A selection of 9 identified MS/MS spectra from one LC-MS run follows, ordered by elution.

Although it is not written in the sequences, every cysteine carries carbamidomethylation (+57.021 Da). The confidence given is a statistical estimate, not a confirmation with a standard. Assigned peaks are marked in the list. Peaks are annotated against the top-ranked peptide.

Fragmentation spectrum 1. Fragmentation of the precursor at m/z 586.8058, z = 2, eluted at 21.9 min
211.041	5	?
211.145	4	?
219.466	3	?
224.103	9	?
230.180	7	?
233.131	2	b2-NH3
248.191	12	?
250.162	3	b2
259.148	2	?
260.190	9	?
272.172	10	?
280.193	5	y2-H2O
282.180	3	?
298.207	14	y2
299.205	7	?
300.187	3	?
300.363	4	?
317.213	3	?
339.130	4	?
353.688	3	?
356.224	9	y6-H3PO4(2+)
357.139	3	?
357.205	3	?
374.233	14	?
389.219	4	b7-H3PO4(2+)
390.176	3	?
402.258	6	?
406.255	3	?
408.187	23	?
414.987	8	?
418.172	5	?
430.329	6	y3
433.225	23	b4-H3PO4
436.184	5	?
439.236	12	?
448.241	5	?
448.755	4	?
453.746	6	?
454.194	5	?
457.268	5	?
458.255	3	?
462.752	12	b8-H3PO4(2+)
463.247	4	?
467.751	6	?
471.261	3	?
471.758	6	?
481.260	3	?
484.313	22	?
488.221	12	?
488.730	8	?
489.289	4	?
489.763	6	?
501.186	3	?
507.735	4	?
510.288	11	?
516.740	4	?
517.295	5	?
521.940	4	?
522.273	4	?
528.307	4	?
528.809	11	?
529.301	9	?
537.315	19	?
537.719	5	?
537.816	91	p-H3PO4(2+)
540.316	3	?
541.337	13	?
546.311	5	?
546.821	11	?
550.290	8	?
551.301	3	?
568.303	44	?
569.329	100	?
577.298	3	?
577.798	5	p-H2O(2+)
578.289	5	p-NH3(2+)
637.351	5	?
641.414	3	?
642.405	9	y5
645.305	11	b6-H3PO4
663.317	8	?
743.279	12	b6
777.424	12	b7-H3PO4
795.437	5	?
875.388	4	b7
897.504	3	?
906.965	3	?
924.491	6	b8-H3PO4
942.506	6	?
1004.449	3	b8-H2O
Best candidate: R[Label:13C(6)]SNS[Phospho]PDK[Label:2H(4)]FK[Label:2H(4)]
Chance of being right: 95%

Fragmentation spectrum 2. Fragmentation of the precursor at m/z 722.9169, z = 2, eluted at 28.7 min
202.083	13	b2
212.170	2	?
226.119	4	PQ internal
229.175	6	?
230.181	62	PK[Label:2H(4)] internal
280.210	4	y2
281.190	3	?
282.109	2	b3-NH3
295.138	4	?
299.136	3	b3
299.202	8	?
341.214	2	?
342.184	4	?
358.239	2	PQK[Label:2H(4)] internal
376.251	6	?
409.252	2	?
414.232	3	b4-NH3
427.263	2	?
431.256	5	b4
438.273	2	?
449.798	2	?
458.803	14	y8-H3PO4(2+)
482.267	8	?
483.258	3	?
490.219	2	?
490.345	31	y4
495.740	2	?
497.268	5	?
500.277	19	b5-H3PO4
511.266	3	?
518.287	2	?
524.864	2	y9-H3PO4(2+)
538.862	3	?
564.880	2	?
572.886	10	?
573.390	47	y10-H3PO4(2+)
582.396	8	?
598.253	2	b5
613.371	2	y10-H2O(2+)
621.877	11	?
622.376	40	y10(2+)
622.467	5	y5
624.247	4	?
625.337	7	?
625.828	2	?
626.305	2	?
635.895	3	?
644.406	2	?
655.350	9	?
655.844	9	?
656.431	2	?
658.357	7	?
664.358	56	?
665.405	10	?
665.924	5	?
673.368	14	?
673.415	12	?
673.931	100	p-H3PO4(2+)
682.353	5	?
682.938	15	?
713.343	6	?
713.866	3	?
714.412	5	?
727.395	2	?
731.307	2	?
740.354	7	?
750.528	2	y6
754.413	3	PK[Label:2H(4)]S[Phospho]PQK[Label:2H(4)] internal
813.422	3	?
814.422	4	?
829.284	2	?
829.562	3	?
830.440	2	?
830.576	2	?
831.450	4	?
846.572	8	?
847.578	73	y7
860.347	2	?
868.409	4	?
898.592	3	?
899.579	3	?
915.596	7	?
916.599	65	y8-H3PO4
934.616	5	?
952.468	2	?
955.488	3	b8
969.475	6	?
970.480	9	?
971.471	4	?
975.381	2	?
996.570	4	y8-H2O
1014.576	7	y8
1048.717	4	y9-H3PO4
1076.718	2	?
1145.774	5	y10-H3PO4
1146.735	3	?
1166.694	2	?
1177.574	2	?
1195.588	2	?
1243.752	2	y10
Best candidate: SNPK[Label:2H(4)]S[Phospho]PQK[Label:2H(4)]PIVR[Label:13C(6)]
Chance of being right: 99%

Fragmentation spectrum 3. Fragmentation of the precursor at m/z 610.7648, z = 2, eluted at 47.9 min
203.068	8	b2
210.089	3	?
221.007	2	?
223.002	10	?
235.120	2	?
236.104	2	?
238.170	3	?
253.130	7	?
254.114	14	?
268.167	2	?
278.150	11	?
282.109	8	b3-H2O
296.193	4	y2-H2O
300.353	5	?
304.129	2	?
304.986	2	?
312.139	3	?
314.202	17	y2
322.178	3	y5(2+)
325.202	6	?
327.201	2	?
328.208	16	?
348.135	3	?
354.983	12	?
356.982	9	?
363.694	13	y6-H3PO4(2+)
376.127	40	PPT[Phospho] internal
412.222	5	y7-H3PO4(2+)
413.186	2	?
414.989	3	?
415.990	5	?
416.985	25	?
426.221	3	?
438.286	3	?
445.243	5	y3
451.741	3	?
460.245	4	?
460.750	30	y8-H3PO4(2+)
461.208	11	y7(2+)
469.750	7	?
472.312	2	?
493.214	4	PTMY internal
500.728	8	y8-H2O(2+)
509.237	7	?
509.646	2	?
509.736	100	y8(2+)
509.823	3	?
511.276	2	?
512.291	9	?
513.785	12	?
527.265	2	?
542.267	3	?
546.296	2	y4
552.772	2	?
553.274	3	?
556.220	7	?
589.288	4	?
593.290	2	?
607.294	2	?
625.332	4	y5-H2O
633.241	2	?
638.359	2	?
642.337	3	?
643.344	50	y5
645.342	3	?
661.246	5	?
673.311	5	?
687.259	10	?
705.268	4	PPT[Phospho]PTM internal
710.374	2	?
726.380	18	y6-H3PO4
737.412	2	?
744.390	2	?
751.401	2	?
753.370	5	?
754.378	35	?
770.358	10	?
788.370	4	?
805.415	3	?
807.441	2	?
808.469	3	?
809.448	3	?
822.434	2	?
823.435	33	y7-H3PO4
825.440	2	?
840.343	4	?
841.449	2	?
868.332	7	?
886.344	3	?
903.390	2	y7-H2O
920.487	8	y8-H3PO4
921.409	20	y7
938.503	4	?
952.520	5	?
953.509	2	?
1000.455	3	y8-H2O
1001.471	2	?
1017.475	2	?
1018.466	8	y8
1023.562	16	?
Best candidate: DSPPT[Phospho]PTMYK[Label:2H(4)]
Chance of being right: 99%

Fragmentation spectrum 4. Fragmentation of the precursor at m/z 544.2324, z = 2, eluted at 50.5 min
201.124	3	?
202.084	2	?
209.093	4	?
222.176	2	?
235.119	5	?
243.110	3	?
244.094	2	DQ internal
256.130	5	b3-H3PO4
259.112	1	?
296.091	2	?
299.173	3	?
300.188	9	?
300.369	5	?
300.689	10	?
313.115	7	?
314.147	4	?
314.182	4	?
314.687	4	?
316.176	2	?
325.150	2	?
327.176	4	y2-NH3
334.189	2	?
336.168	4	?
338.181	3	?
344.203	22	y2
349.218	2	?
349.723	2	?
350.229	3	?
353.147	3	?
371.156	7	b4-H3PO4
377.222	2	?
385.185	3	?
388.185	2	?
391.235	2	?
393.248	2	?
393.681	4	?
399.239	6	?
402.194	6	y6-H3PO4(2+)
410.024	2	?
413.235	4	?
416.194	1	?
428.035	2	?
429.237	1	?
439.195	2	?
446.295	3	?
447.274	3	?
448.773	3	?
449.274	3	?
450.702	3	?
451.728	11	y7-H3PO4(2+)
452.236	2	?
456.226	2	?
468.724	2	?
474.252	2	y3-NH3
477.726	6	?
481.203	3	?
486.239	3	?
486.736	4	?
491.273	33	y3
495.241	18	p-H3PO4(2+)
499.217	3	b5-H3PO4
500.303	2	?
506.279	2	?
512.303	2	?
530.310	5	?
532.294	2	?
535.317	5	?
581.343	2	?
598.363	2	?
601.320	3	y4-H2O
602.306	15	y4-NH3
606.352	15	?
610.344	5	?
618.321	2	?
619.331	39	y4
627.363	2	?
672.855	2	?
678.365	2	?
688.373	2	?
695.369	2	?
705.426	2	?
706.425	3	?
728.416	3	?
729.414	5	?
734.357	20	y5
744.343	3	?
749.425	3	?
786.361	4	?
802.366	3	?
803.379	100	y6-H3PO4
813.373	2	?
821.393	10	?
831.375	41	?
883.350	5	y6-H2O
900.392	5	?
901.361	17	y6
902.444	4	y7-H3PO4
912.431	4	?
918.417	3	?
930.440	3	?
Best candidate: SVS[Phospho]DQFYR[Label:13C(6)]
Chance of being right: 99%

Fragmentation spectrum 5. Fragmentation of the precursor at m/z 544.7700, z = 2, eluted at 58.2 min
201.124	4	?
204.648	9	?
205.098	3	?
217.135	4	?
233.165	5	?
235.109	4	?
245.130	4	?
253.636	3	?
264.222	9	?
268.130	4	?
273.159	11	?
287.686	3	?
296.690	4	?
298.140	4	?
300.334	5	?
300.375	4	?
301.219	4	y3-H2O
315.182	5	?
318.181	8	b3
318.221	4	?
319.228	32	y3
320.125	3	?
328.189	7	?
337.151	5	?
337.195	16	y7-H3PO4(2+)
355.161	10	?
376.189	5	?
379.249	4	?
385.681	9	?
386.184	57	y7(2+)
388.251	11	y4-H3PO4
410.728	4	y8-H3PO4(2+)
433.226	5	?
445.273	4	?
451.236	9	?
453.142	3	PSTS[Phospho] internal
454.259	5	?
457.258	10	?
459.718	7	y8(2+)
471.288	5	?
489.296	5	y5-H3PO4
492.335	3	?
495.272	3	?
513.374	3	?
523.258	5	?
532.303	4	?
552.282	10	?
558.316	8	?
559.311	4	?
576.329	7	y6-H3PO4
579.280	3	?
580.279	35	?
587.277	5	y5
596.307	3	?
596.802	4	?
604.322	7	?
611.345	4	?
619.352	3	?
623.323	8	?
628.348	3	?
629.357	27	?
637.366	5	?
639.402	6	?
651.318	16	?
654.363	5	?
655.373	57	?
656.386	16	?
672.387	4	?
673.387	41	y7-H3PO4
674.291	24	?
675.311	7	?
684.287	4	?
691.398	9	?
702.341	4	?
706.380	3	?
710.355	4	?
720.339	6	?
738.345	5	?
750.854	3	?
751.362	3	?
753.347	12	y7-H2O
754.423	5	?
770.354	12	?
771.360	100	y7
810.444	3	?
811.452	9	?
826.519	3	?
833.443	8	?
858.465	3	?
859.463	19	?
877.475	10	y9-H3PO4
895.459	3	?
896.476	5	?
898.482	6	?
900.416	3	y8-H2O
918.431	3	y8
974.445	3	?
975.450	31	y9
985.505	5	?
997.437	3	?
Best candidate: IGFPSTS[Phospho]PAK[Label:2H(4)]
Chance of being right: 90%
Runners-up: IGFPST[Phospho]SPAK[Label:2H(4)] (10%)

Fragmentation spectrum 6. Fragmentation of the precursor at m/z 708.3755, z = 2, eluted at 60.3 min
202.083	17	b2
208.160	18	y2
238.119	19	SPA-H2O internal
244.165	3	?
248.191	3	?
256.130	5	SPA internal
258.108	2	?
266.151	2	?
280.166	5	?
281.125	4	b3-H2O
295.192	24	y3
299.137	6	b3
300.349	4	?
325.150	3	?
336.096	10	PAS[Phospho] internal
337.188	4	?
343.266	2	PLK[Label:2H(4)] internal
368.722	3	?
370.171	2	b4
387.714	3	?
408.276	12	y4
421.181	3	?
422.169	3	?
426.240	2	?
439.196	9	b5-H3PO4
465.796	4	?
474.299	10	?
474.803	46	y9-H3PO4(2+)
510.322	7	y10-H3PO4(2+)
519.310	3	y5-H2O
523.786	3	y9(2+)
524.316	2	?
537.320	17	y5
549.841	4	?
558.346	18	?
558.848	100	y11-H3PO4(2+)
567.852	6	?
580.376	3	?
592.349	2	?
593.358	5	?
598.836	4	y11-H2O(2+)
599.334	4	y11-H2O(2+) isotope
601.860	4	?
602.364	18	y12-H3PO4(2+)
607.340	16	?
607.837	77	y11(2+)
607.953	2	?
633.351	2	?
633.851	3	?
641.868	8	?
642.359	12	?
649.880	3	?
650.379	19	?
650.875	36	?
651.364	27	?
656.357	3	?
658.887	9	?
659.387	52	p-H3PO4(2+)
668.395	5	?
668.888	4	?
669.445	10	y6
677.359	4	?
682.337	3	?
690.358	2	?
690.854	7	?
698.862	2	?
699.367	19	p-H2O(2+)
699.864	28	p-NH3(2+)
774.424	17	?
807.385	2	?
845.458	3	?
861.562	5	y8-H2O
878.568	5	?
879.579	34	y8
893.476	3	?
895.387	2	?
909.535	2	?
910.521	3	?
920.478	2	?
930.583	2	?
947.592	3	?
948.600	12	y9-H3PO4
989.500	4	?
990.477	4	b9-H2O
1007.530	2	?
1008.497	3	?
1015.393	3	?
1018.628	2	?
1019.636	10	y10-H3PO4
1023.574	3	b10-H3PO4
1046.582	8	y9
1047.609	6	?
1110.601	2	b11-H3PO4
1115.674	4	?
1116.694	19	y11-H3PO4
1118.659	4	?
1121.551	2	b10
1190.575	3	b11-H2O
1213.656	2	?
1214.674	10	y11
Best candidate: NSPAS[Phospho]PLK[Label:2H(4)]ELSGK[Label:2H(4)]
Chance of being right: 99%

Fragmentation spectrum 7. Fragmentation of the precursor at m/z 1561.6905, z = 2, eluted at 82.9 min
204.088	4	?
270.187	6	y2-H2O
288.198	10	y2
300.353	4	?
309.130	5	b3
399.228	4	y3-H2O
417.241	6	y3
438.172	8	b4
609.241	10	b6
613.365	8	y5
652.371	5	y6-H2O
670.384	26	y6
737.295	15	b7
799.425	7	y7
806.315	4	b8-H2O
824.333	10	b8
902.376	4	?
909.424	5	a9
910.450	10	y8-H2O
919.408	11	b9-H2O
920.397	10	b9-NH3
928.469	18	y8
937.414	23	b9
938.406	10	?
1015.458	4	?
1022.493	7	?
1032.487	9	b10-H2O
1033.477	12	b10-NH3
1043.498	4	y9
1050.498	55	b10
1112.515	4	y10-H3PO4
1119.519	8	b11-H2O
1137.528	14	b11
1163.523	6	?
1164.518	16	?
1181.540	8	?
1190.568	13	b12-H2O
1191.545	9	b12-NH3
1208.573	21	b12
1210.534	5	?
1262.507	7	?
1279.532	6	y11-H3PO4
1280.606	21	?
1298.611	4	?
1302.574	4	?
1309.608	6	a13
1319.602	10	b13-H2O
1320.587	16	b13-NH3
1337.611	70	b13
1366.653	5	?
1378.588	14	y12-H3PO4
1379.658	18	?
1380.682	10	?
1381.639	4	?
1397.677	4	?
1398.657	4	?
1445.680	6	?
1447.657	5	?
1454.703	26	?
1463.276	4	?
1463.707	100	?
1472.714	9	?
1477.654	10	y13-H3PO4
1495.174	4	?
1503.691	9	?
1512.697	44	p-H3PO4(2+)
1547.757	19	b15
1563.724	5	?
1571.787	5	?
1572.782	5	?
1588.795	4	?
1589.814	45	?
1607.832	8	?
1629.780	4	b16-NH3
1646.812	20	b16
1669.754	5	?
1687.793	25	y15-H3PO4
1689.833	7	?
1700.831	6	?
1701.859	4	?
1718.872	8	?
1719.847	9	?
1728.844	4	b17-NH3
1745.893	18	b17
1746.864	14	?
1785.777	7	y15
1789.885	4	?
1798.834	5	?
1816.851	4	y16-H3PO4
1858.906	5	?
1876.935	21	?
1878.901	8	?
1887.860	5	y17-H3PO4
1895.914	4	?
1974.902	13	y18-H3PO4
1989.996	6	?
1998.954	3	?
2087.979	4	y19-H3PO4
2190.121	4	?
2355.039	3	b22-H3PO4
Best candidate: GHNEGNQSLISAEPIVVS[Phospho]S[Phospho]DEEGPVEHK[Label:2H(4)]
Chance of being right: 99%

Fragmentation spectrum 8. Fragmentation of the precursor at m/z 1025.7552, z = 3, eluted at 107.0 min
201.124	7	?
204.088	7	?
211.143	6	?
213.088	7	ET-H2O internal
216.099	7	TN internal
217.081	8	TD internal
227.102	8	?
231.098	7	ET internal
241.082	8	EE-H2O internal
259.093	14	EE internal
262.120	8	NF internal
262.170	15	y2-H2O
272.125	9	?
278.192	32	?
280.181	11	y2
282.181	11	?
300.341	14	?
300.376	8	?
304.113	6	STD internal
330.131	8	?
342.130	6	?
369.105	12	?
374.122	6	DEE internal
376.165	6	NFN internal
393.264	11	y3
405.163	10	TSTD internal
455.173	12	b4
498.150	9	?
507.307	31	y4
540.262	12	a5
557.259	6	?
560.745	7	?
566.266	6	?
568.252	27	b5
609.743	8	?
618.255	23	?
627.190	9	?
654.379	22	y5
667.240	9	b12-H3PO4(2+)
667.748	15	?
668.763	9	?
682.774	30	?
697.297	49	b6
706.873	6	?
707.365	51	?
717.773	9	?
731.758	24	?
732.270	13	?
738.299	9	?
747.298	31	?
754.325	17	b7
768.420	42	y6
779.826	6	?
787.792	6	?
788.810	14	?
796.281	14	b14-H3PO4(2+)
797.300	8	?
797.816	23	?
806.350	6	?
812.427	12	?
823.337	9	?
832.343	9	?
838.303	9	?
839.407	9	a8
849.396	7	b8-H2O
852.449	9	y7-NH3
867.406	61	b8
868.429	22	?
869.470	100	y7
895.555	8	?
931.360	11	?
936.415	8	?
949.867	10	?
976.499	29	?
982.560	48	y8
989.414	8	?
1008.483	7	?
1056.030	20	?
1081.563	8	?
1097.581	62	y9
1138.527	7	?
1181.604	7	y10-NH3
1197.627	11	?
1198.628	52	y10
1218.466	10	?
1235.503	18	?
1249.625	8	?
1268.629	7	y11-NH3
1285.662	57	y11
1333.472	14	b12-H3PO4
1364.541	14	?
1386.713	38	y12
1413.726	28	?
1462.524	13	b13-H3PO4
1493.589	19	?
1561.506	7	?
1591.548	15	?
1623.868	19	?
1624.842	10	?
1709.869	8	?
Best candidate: MADHLEGLS[Phospho]S[Phospho]DDEETSTDITNFNLEK[Label:2H(4)]
Chance of being right: 99%

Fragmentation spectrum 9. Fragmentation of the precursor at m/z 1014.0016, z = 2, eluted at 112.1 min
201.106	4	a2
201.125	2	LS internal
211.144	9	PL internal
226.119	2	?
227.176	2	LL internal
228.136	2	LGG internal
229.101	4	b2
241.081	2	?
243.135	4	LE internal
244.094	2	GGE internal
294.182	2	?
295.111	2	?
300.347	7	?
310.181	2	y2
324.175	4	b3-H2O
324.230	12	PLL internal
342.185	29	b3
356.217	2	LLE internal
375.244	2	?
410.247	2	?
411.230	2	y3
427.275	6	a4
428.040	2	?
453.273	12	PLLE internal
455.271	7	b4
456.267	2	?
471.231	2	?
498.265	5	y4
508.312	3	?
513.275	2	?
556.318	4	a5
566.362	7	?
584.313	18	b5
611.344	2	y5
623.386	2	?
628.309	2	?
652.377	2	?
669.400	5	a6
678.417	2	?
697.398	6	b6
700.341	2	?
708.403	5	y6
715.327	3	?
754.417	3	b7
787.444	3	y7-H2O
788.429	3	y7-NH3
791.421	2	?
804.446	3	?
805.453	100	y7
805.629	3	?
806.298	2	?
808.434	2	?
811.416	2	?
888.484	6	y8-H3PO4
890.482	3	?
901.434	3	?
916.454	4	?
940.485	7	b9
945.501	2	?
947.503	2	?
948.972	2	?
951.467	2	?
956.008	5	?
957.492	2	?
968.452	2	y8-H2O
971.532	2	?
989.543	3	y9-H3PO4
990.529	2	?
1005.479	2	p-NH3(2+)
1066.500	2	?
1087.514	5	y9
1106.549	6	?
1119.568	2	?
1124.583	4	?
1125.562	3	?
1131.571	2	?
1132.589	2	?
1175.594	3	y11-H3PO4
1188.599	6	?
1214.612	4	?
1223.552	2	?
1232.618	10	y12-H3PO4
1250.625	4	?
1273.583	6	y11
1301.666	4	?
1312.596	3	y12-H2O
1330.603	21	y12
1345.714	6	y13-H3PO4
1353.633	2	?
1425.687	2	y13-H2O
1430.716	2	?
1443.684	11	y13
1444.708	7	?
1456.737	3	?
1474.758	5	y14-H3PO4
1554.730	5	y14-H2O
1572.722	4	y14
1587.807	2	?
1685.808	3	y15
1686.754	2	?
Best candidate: MPLLELGGETT[Phospho]PPLSTER[Label:13C(6)]
Chance of being right: 98%

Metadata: Species: Homo sapiens. The study asks why CD22BBz CAR T-cells respond poorly to antigen-low leukemia, using SILAC phosphoproteomics. CD22BBz CAR Jurkat cells were co-incubated for 15 minutes with NALM6 cells expressing wild-type or low CD22. Heavy and light CAR-Jurkat cells were mixed per replicate, with label-flip in two of four replicates. Conditions of this sample: strain: Jurkat (CD22BBz CAR clone) co-incubated with NALM6; material: cells; time: 15 min co-incubation; extract: phosphopeptides (TiO2 and Fe-NTA enrichment); fraction: high pH fraction 11. Digestion: trypsin. Data were collected with HCD fragmentation on Q Exactive HF-X.